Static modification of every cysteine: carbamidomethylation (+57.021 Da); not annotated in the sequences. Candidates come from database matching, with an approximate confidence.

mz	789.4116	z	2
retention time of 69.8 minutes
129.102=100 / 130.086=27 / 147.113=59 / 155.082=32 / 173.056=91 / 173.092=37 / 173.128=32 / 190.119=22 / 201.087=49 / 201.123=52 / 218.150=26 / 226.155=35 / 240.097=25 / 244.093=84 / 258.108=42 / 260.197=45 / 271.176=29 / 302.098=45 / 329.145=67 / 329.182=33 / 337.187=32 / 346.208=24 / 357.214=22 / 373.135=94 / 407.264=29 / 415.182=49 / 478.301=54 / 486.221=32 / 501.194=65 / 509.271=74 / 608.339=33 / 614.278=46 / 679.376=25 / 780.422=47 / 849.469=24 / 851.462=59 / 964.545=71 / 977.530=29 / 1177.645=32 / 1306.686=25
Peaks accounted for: {"147.113": "y1 +K", "218.150": "y2 +A", "346.208": "y3 +Q", "509.271": "y4 +Y", "608.339": "y5 +V", "679.376": "y6 +A", "780.422": "y7 +T", "851.462": "y8 +A", "964.545": "y9 +L", "173.056": "b1 +(carb)-E", "244.093": "b2 +A", "373.135": "b3 +E", "501.194": "b4 +Q", "614.278": "b5 +I", "129.102": "y1-H2O", "130.086": "y1-NH3", "201.123": "y2-NH3", "329.182": "y3-NH3", "155.082": "AT-H2O internal", "173.092": "AT internal", "201.087": "AE internal", "240.097": "EQ-H2O internal", "258.108": "EQ internal", "329.145": "AEQ internal", "357.214": "LATA internal"}
ID: (carb)-EAEQILATAVYQAK, near certain, 99%
Chemical formula: C69H112N18O24
Explained intensity: 71%
Bonds covered: 13 of 13
Protein match: Mediator of RNA polymerase II transcription subunit 4 (MED4, Q9NPJ6)
Residues: 116-129
Organism: Homo sapiens
Measured neutral mass: 1576.809 Da
Order taken from the database: none

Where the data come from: Taxon: Homo sapiens. Conditions of this sample: clinical group: histologically normal; time: adult; material: CD4+ T cells; extract: basic reversed-phase peptide fractionation; method: basic reversed-phase fractionation, LTQ Orbitrap Elite; fraction: 08. Protein digestion was performed with trypsin. Fragmented using HCD.